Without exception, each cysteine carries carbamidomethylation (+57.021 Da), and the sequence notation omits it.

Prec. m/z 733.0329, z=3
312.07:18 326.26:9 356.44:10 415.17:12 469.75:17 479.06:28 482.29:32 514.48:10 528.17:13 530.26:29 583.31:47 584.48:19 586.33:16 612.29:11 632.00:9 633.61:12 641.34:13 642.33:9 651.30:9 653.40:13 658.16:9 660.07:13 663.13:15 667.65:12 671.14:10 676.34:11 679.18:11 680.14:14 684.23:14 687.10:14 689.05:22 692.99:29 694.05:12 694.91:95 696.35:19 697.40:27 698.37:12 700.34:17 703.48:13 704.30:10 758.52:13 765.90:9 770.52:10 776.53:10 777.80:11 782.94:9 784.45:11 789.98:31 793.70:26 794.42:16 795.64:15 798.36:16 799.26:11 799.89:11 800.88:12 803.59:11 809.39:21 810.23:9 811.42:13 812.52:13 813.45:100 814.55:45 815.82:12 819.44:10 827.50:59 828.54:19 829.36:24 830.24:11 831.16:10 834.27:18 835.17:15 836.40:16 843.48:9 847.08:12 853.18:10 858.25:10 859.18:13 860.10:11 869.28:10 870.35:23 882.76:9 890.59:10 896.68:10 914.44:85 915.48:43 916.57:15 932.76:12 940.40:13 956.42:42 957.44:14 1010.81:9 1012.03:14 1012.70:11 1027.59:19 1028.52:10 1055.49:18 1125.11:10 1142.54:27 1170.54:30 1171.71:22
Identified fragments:
482.29 y4
530.26 b5
583.31 y5
584.48 y5+i
692.99 b13^2
694.91 y19^3
809.39 b8-H2O
810.23 b8-H2O+i
813.45 y7
814.55 y7+i
827.50 b8
828.54 b8+i
914.44 y8
915.48 y8+i
956.42 b9
957.44 b9+i
1012.03 b19^2
1027.59 y9
1028.52 y9+i
1055.49 b10
1142.54 y10
1170.54 b11
1171.71 b11+i
Rank 1: DSRGNPTVEVDLTTETGIHR, 99%
Chemical formula: C90H149N29O35
Precursor mass error: -0.1 ppm
Explained intensity: 45%
Cleavages seen: 11 of 19
From protein: Enolase 1-1 (eno101, P40370)

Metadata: Sampled organism(s): Schizosaccharomyces pombe OY26. Peptides were produced with Asp-N as the protease. Spectra were acquired by CID fragmentation; the instrument was LTQ Orbitrap Elite. Expect fragment mass errors of up to 0.5 m/z.